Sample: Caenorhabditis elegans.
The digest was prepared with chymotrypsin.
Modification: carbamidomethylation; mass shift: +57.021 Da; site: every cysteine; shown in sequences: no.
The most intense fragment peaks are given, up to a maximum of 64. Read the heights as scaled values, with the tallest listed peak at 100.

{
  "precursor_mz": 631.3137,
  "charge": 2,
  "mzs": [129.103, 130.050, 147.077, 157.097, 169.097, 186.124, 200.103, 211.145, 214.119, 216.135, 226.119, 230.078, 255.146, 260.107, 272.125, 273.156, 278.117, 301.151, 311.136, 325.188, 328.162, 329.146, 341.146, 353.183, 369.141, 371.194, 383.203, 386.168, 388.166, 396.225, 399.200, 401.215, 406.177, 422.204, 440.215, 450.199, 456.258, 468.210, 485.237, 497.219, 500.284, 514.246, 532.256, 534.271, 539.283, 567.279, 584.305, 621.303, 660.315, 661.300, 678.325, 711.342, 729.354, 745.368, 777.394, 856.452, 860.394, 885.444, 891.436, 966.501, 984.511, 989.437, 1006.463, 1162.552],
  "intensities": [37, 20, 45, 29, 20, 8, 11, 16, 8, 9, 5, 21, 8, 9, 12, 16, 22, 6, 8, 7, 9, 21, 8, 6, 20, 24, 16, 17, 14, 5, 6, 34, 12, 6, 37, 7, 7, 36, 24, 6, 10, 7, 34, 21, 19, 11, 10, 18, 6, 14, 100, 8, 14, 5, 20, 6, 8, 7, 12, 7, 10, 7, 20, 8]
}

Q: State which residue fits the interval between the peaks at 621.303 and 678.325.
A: Spacing 57.022 -> glycine (G), residue mass 57.021.

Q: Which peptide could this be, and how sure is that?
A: {"VGVDNVGSKQMQ": "very high"}

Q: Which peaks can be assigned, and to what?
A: 129.103 = a2+ | 130.050 = y1-NH3+ | 147.077 = y1+ | 157.097 = b2+ | 186.124 = NV-CO internal | 214.119 = NV internal | 216.135 = SK internal | 230.078 = DN internal | 255.146 = GSK-H2O internal | 260.107 = y2-H2O+ | 272.125 = GVD internal | 273.156 = GSK internal | 278.117 = y2+ | 329.146 = VDN internal | 353.183 = b4-H2O+ | 371.194 = b4+ | 386.168 = GVDN internal | 388.166 = y3-H2O+ | 401.215 = GSKQ internal | 406.177 = y3+ | 468.210 = b5-NH3+ | 485.237 = b5+ | 534.271 = y4+ | 567.279 = b6-NH3+ | 584.305 = b6+ | 621.303 = y5+ | 660.315 = y6-H2O+ | 661.300 = y6-NH3+ | 678.325 = y6+ | 777.394 = y7+ | 856.452 = b9+ | 891.436 = y8+ | 966.501 = b10-H2O+ | 984.511 = b10+ | 989.437 = y9-NH3+ | 1006.463 = y9+ | 1162.552 = y11+

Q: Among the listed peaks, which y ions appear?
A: y1, y2, y3, y4, y5, y6, y7, y8, y9 and y11.